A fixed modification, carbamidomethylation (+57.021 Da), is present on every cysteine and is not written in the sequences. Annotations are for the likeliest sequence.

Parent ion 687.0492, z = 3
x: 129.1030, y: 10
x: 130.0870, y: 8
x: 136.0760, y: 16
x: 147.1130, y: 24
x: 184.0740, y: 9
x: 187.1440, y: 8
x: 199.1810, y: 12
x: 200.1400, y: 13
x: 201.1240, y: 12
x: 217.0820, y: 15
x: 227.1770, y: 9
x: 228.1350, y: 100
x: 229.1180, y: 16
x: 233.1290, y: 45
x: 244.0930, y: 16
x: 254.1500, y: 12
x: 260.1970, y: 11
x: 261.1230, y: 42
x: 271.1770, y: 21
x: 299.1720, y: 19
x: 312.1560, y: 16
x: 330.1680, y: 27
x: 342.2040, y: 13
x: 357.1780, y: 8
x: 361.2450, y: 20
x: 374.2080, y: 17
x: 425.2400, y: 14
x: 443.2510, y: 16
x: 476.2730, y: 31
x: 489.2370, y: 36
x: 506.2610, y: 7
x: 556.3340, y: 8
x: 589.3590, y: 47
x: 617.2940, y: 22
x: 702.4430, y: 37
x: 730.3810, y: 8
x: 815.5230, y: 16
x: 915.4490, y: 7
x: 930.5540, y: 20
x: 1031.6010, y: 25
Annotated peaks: b3 at 228.1350, y5 at 589.3590, int. PY-CO at 233.1290, int. PY at 261.1230, y6 at 702.4430, int. PYLD at 489.2370, y4 at 476.2730, int. ITD at 330.1680, y9 at 1031.6010, y1 at 147.1130, int. PYLDQ at 617.2940, a4 at 271.1770, y8 at 930.5540, y3 at 361.2450, b4 at 299.1720, int. PYL at 374.2080, int. ITDL at 443.2510, Imm-Y at 136.0760, int. LD at 229.1180, int. ITD-H2O at 312.1560, y7 at 815.5230, int. DQ at 244.0930, int. TD at 217.0820, a3 at 200.1400, int. DLI at 342.2040, int. LD-CO at 201.1240, int. LI-CO at 199.1810, y2 at 260.1970, y1-H2O at 129.1030, int. LI at 227.1770, int. PYLDQI at 730.3810, y1-NH3 at 130.0870, int. LDQ at 357.1780
Peptide: GGLAPYLDQITDLILDTIK
Estimated confidence: 0.99
PTMs: none; Calculated mass: 2058.1249 Da; Share of listed intensity explained: 92%; Backbone bonds with an ion: 11 of 18; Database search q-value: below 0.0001; Protein match: Cullin binding protein CanA (NCU08875, V5IKW9); Protein positions: 558-576; Organism: Neurospora crassa; Precursor neutral mass: 2058.126 Da

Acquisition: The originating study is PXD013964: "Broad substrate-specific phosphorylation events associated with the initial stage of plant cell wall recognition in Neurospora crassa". organism=Neurospora crassa. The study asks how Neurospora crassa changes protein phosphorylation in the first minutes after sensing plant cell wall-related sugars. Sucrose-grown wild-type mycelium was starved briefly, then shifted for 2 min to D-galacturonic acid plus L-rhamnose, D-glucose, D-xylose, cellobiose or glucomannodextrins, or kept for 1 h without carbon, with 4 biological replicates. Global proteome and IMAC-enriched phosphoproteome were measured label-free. Recorded for this sample: strain: FGSC 2489; genotype: wild type; medium: Vogel's salts, pre-grown on 2% sucrose; treatment: D-galacturonic acid + L-rhamnose; dose: 1 mM each; time: 2 minute. Enzyme: trypsin. Instrument = Q Exactive.